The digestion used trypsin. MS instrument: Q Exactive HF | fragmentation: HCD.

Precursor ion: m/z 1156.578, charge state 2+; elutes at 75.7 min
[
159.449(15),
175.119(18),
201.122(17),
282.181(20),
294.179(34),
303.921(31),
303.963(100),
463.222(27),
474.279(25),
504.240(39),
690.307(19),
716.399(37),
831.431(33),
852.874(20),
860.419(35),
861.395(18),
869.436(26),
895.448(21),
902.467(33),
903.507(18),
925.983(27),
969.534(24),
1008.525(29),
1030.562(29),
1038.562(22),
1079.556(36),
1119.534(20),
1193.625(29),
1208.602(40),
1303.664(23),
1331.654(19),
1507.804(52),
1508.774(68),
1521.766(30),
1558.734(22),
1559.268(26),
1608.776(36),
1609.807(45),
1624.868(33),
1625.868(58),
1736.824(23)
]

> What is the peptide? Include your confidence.
IAYDLQSDNVYKADLEWLR
ID confidence: very high, 99%

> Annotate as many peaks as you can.
175.119 → y1
463.222 → b4
474.279 → y3
716.399 → y5
831.431 → y6
860.419 → y14-NH3++
902.467 → y7
1030.562 → y8
1119.534 → b10
1193.625 → y9
1521.766 → y12
1608.776 → y13
1736.824 → y14

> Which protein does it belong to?
Nebulin (Neb, A0A571BF58), residues 5068 to 5086.

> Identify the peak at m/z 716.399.
m/z 716.399 is y5: the last 5 residues (LEWLR), charge 1+.

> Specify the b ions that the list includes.
b4 and b10.